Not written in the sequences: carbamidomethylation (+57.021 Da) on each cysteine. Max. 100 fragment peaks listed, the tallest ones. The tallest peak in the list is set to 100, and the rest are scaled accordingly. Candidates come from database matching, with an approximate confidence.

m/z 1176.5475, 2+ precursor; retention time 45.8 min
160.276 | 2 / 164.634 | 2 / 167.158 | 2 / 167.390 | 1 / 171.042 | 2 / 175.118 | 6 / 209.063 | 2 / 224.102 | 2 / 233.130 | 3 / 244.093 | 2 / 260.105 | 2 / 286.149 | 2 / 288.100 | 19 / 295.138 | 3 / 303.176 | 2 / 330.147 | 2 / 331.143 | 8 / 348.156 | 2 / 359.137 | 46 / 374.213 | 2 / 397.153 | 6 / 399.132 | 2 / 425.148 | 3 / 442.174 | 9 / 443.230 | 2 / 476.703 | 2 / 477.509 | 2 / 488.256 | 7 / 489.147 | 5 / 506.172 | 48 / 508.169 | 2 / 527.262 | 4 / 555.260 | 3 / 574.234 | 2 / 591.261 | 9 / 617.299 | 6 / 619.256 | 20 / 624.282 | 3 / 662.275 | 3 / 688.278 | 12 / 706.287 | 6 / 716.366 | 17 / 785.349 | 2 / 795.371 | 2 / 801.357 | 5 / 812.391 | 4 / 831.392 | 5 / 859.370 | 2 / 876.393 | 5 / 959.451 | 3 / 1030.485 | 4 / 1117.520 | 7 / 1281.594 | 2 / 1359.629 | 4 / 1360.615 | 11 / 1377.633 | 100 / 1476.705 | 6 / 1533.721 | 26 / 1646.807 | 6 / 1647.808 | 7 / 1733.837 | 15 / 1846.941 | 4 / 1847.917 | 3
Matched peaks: y12 1377.633; b4 506.172; b3 359.137; y14 1533.721; b5 619.256; b2 288.100; y6 716.366; y16 1733.837; b6-18 688.278; y12-17 1360.615; b4-64 442.174; a5 591.261; a3 331.143; y4 488.256; y10 1117.520; y15 13C 1647.808; y13 1476.705; y1 175.118; y15 1646.807; b6 706.287; y5 617.299; y7 831.392; b4-17 489.147; b7-18 801.357; b8 876.393; y12-18 1359.629; b8-64 812.391; y9 1030.485; internal PYSAQD 662.275; b5-64 555.260; y8 959.451; a2 260.105; b8-17 859.370; y3 374.213; internal M(ox)IS 348.156; y2 303.176; internal M(ox)IS-18 330.147; internal QD 244.093; y2-17 286.149
Best candidate: (ac)-MNAM(ox)ISLGVPYSAQDVENAQR (prob. 0.90)
PTMs: acetylation on the N-terminus and oxidation on M4; Explained intensity: 88%; Backbone bonds with an ion: 18 of 20; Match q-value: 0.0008; Species: Flavobacterium johnsoniae; Precursor neutral mass: 2351.080 Da; Stretches of unproven order: M1-N2, P10-Y11

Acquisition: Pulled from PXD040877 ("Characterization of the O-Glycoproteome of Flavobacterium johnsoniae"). Species: Flavobacterium johnsoniae UW101. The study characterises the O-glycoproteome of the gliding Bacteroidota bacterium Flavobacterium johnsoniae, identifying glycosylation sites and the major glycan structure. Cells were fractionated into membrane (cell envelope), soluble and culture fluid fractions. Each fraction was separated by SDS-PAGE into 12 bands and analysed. Recorded for this sample: strain: UW101; extract: SDS-PAGE gel bands, trypsin digest. Digestion protease: trypsin. The instrument was Orbitrap Fusion Lumos.